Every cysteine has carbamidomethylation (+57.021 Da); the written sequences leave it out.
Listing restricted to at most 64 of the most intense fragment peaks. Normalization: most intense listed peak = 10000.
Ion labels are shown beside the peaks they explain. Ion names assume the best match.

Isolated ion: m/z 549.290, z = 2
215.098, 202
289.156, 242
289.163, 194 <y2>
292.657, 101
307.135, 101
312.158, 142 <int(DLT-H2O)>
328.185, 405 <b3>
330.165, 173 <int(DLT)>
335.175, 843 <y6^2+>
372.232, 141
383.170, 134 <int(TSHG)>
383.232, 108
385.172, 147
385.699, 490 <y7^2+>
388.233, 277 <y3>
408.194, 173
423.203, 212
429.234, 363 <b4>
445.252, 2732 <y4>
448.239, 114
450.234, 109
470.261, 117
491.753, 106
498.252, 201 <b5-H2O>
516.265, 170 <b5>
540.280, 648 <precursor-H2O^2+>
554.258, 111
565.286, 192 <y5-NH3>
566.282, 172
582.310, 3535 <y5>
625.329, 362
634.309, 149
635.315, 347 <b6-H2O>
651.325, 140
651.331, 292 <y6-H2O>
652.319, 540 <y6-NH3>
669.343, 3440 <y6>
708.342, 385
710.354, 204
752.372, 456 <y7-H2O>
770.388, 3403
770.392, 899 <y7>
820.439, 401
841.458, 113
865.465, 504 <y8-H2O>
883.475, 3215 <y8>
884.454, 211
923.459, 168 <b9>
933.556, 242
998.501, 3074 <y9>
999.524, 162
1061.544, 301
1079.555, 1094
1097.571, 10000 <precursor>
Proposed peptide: VDLTSHGVNR (confident, 99%)
PTMs: none
Theoretical neutral mass: 1096.5625 Da
Share of listed intensity explained: 78%
Bonds covered: 9 of 9
Neutral mass: 1096.565 Da
Peptide ends: one end was not made by the enzyme
Residues whose order the peaks leave open: none

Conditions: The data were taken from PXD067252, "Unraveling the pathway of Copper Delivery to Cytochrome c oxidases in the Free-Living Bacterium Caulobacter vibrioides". organism=Caulobacter vibrioides NA1000. Sample details: strain: NA1000; material: whole cells. The protein sample was treated with trypsin for digestion. The experiment used timsTOF Pro as its mass spectrometer.